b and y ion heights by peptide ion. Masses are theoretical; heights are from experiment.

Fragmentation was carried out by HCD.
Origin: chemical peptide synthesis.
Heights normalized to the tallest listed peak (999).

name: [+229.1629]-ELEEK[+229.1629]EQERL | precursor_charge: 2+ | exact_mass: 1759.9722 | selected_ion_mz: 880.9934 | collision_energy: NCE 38
- 288.203 (729) "y2"
- 359.213 (999) "b1"
- 417.246 (170) "y3"
- 472.297 (290) "b2"
- 516.306 (230) "y6²⁺"
- 545.304 (490) "y4"
- 580.827 (230) "y7²⁺"
- 601.339 (490) "b3"
- 608.845 (170) "b6²⁺"
- 645.349 (220) "y8²⁺"
- 672.874 (150) "b7²⁺"
- 674.347 (110) "y5"
- 701.891 (589) "y9²⁺"
- 730.382 (390) "b4"
- 737.396 (350) "b8²⁺"
- 815.446 (719) "b9²⁺"
- 1031.605 (260) "y6"
- 1087.640 (110) "b5"
- 1160.647 (300) "y7"
- 1216.682 (200) "b6"
- 1289.690 (290) "y8"
- 1402.774 (310) "y9"
$$$$

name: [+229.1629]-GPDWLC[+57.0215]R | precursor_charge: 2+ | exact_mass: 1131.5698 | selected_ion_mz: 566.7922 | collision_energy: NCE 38
- 175.119 (370) "y1"
- 287.192 (150) "b1"
- 335.150 (70) "y2"
- 423.700 (10) "y6²⁺"
- 448.234 (50) "y3"
- 499.271 (999) "b3"
- 634.313 (819) "y4"
- 685.351 (470) "b4"
- 749.340 (20) "y5"
- 798.435 (220) "b5"
- 846.393 (90) "y6"
$$$$

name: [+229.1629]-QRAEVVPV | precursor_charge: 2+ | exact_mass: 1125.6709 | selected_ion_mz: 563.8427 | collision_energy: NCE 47
- 118.086 (10) "y1"
- 215.139 (629) "y2"
- 357.708 (999) "b4²⁺"
- 407.243 (140) "b5²⁺"
- 456.777 (20) "b6²⁺"
- 514.330 (60) "b2"
- 585.367 (30) "b3"
- 714.410 (480) "b4"
- 769.457 (30) "y7"
- 813.478 (140) "b5"
- 912.546 (20) "b6"
$$$$

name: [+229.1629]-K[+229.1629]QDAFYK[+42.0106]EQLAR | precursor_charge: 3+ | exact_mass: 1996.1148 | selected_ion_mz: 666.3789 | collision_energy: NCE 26
- 175.119 (130) "y1"
- 246.156 (20) "y2"
- 294.218 (60) "b1²⁺"
- 358.247 (40) "b2²⁺"
- 359.240 (20) "y3"
- 415.760 (999) "b3²⁺"
- 451.279 (120) "b4²⁺"
- 475.259 (10) "y7²⁺"
- 487.299 (70) "y4"
- 524.813 (140) "b5²⁺"
- 587.428 (10) "b1"
- 606.345 (90) "b6²⁺"
- 616.341 (50) "y5"
- 691.398 (120) "b7²⁺"
- 755.919 (130) "b8²⁺"
- 786.447 (40) "y6"
- 819.948 (90) "b9²⁺"
- 876.490 (40) "b10²⁺"
- 912.009 (50) "b11²⁺"
- 949.510 (40) "y7"
- 1096.579 (30) "y8"
- 1167.616 (120) "y9"
- 1282.643 (10) "y10"
$$$$

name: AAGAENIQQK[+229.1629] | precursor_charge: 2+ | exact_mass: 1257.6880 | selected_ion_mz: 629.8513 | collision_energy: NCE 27
- 200.103 (120) "b3"
- 271.140 (90) "b4"
- 376.276 (460) "y1"
- 400.183 (130) "b5"
- 504.334 (380) "y2"
- 627.310 (210) "b7"
- 632.393 (999) "y3"
- 745.477 (160) "y4"
- 859.520 (320) "y5"
- 988.562 (130) "y6"
$$$$

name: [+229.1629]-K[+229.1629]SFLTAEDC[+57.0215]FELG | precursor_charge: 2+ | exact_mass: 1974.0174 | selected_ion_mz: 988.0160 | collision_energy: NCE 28
- 189.123 (20) "y2"
- 553.852 (40) "b6²⁺"
- 587.428 (30) "b1"
- 618.374 (80) "b7²⁺"
- 675.887 (300) "b8²⁺"
- 755.902 (270) "b9²⁺"
- 821.529 (20) "b3"
- 829.437 (240) "b10²⁺"
- 893.958 (999) "b11²⁺"
- 934.613 (40) "b4"
- 950.500 (310) "b12²⁺"
- 1035.660 (20) "b5"
- 1106.697 (20) "b6"
- 1235.740 (20) "b7"
- 1350.767 (20) "b8"
$$$$

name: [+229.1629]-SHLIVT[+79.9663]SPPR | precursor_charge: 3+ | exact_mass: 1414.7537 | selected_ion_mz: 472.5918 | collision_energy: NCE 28
- 175.119 (140) "y1"
- 185.116 (20) "y3²⁺"
- 227.634 (120) "b2²⁺"
- 272.172 (60) "y2"
- 284.176 (719) "b3²⁺"
- 317.202 (40) "b1"
- 340.718 (729) "b4²⁺"
- 368.673 (70) "y6²⁺"
- 369.224 (280) "y3"
- 390.252 (180) "b5²⁺"
- 425.215 (40) "y7²⁺"
- 454.261 (999) "b2"
- 456.257 (420) "y4"
- 567.345 (799) "b3"
- 637.271 (50) "y5"
- 680.429 (210) "b4"
- 736.339 (70) "y6"
- 849.423 (30) "y7"
$$$$

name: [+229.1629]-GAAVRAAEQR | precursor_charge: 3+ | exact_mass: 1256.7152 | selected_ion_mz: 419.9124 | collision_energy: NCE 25
- 175.119 (80) "y1"
- 303.178 (450) "y2"
- 342.721 (100) "b5²⁺"
- 358.229 (10) "b2"
- 378.240 (30) "b6²⁺"
- 413.758 (50) "b7²⁺"
- 415.236 (50) "y7²⁺"
- 429.266 (90) "b3"
- 432.220 (30) "y3"
- 478.280 (999) "b8²⁺"
- 503.257 (40) "y4"
- 528.334 (40) "b4"
- 542.309 (150) "b9²⁺"
- 574.294 (90) "y5"
$$$$

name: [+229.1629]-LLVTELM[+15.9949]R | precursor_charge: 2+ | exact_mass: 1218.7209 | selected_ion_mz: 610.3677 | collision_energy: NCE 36
- 175.119 (729) "y1"
- 343.254 (829) "b1"
- 435.238 (90) "y3"
- 456.338 (470) "b2"
- 555.407 (390) "b3"
- 656.454 (220) "b4"
- 764.397 (60) "y6"
- 785.497 (999) "b5"
- 877.481 (110) "y7"
- 898.581 (360) "b6"
- 1045.616 (60) "b7"
$$$$

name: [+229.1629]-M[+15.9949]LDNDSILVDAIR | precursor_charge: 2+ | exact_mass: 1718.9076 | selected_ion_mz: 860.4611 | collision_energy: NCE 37
- 175.119 (470) "y1"
- 288.203 (50) "y2"
- 359.240 (999) "y3"
- 377.206 (100) "b1"
- 474.267 (80) "y4"
- 490.290 (20) "b2"
- 573.336 (50) "y5"
- 605.317 (50) "b3"
- 686.420 (70) "y6"
- 799.504 (50) "y7"
- 834.386 (30) "b5"
- 886.536 (360) "y8"
- 921.419 (50) "b6"
- 1001.563 (40) "y9"
- 1034.503 (50) "b7"
- 1115.605 (220) "y10"
- 1147.587 (20) "b8"
- 1230.632 (80) "y11"
- 1343.717 (80) "y12"
- 1361.682 (10) "b10"
$$$$

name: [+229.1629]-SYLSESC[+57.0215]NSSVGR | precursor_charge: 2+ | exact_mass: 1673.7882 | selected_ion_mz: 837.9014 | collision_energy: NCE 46
- 175.119 (180) "y1"
- 232.140 (60) "y2"
- 317.202 (999) "b1"
- 331.209 (40) "y3"
- 480.266 (220) "b2"
- 505.273 (40) "y5"
- 593.350 (170) "b3"
- 619.316 (20) "y6"
- 680.382 (120) "b4"
- 779.346 (20) "y7"
- 809.424 (90) "b5"
- 866.378 (40) "y8"
- 896.456 (50) "b6"
- 1082.453 (20) "y10"
- 1195.537 (10) "y11"
$$$$

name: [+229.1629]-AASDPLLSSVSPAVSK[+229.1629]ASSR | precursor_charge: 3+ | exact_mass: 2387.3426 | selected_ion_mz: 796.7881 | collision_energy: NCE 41
- 175.119 (60) "y1"
- 262.151 (20) "y2"
- 301.207 (140) "b1"
- 349.183 (30) "y3"
- 372.244 (90) "b2"
- 420.220 (40) "y4"
- 432.759 (20) "y6²⁺"
- 459.276 (80) "b3"
- 482.293 (20) "y7²⁺"
- 566.338 (140) "y9²⁺"
- 574.303 (999) "b4"
- 609.854 (80) "y10²⁺"
- 659.388 (10) "y11²⁺"
- 671.356 (190) "b5"
- 702.904 (20) "y12²⁺"
- 746.420 (20) "y13²⁺"
- 777.478 (10) "y5"
- 784.440 (390) "b6"
- 802.962 (20) "y14²⁺"
- 864.510 (50) "y6"
- 897.524 (50) "b7"
- 908.031 (50) "y16²⁺"
- 963.578 (30) "y7"
- 984.556 (20) "b8"
- 1034.616 (30) "y8"
- 1044.578 (20) "y19²⁺"
- 1131.668 (180) "y9"
- 1170.657 (10) "b10"
- 1218.700 (120) "y10"
- 1317.769 (30) "y11"
- 1404.801 (30) "y12"
- 1491.833 (40) "y13"
$$$$